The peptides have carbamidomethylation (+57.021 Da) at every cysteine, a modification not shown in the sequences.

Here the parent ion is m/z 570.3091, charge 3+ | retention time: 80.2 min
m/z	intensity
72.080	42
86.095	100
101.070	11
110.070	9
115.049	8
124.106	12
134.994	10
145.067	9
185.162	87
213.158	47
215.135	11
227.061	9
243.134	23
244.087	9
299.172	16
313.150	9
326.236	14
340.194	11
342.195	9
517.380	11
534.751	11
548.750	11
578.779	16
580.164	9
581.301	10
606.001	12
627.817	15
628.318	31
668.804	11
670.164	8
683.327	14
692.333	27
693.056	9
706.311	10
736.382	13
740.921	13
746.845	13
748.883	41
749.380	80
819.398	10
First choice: LVLEVAQHLGES[Formyl]MVR
Posterior probability: 35%
Observed mass: 1707.905 Da
Annotated peaks: 706.311 (y6), 819.398 (y7), 627.817 (y11++), 692.333 (y12++), 748.883 (y13++), 213.158 (b2), 326.236 (b3), 683.327 (y12-H2O++), 185.162 (a2), 243.134 (int(LE)), 299.172 (int(VAQ)), 72.080 (V immonium), 86.095 (L/I immonium), 101.070 (Q immonium), 110.070 (H immonium)

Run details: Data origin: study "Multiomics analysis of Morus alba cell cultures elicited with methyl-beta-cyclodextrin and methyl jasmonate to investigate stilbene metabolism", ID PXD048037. The analysed material came from Morus alba. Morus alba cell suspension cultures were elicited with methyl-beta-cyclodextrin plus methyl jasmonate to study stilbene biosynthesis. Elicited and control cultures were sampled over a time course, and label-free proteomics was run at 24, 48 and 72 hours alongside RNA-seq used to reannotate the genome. The sample: material: suspension culture cells; extract: total protein, phenol extraction, tryptic digest. The sample was digested using trypsin. Fragmentation: CID; instrument: 6550 iFunnel Q-TOF LC/MS.